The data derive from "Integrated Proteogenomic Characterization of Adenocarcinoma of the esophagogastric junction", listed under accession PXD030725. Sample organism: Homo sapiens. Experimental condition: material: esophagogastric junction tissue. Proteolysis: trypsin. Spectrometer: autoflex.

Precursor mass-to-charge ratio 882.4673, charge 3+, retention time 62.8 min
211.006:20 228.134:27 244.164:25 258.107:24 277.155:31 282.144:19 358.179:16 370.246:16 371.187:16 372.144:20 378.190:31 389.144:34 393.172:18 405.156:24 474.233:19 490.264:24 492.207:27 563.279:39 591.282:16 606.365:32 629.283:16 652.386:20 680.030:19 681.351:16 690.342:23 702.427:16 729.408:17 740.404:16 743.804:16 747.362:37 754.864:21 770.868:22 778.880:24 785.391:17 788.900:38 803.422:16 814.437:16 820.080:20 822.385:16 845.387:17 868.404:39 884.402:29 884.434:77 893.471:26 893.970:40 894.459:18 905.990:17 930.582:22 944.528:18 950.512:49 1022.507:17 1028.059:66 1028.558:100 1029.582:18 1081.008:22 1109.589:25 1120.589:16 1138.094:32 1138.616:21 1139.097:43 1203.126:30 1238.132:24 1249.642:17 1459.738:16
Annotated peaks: 244.164: y2+ | 371.187: b4+ | 563.279: a6+ | 591.282: b6+ | 729.408: y6+ | 747.362: b8+ | 778.880: y13-NH3++ | 893.471: y15++ | 893.970: y15++ isotope | 1028.059: y18++ | 1028.558: y18++ isotope | 1109.589: y19++ | 1138.094: y20++ | 1238.132: y22++ | 1459.738: y12+
Ranked matches:
#1 AVAEGYGVIVLNPNENYIEVEKPK | probable, 90%
Theoretical neutral mass: 2644.3748 Da
Mass error: +2.0 ppm
Bond coverage: 9 of 23
From protein: Cotranscriptional regulator ARB2A (ARB2A, Q8WUF8)
Protein's organism: Homo sapiens